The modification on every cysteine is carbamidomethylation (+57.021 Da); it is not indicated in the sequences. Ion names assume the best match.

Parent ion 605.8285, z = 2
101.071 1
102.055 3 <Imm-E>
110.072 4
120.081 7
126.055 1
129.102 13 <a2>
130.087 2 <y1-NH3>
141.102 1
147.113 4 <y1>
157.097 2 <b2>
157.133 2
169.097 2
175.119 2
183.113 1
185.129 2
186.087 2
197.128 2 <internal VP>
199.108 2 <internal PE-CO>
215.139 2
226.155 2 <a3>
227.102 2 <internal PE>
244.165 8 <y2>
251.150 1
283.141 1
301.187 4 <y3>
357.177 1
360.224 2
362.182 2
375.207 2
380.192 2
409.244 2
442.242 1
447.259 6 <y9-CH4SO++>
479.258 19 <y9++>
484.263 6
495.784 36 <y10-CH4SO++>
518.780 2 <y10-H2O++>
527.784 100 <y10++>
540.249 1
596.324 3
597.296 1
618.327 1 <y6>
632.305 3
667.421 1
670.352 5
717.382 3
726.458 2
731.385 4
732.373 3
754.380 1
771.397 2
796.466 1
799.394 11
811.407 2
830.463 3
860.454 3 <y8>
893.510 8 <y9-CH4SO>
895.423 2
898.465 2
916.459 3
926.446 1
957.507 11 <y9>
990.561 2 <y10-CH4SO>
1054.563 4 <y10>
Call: GVPPEIM[Oxidation]GIGPK (prob. 0.99)
Chemical formula: C54H91N13O16S
Cleavages seen: 7 of 11
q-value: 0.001
Protein match: acetyl-CoA C-acyltransferase (C7S16_2904, A0AAW9D2B2)
Protein's organism: Burkholderia thailandensis
Precursor neutral mass: 1209.642 Da
Order not fixed by the main ion series: G1-V2, E5-I6, M7-I9

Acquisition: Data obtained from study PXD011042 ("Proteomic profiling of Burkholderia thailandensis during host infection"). The study covers Homo sapiens and Burkholderia thailandensis. The study applies BONCAT labelling (azidonorleucine incorporated through an engineered methionyl-tRNA synthetase, then biotin click chemistry and streptavidin enrichment) to Burkholderia thailandensis. It profiles the bacterial proteome during infection of A549 human lung epithelial cells and compares it with bacterial monoculture in LB. Input lysates and enriched eluates were analysed, with three biological replicates per condition for the quantitative comparison. Experimental condition: extract: total lysate (input); fraction: gel band 9. Proteins were subjected to digestion with trypsin. The data come from Q Exactive.